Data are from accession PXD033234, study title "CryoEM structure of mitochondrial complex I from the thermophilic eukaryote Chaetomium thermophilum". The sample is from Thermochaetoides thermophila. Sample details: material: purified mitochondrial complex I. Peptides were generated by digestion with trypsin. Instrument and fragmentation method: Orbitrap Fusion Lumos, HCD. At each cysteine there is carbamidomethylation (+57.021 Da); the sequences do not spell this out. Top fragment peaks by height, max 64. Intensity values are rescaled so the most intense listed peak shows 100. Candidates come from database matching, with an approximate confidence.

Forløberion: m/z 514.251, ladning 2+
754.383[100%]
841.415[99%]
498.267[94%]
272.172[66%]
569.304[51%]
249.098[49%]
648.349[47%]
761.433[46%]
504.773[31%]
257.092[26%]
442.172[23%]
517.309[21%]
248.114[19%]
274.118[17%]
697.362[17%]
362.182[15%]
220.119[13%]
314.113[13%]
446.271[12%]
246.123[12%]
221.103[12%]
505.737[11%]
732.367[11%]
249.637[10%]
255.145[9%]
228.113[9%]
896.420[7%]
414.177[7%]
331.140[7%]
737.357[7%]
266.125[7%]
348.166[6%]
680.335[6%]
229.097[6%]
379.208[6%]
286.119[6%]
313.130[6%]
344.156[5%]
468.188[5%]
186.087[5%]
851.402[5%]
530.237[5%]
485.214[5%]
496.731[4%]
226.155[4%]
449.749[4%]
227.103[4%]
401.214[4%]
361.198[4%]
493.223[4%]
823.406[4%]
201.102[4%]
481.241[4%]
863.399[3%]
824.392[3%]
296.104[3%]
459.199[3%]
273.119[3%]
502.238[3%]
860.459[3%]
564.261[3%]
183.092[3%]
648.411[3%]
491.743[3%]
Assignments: [(272.172, "y2"), (401.214, "y3"), (498.267, "y4"), (249.637, "y4 2+"), (569.304, "y5"), (697.362, "y6"), (754.383, "y7"), (841.415, "y8"), (274.118, "b2"), (331.140, "b3"), (459.199, "b4"), (530.237, "b5"), (255.145, "y2-NH3"), (481.241, "y4-NH3"), (680.335, "y6-NH3"), (737.357, "y7-NH3"), (823.406, "y8-H2O"), (824.392, "y8-NH3"), (313.130, "b3-H2O"), (442.172, "b4-NH3"), (246.123, "a2"), (502.238, "a5"), (505.737, "p-NH3 2+"), (186.087, "internal GQ"), (227.103, "internal PE"), (273.119, "internal SGQ"), (344.156, "internal SGQA")]
Hits:
* WSGQAPEPR	0.99
Modifications: none | Matched intensity: 57% | Protein match: Thiosulfate sulfurtransferase-like protein (CTHT_0048050, G0SAW7) | Protein positions: 241-249 | Order not fixed by the main ion series: P8-R9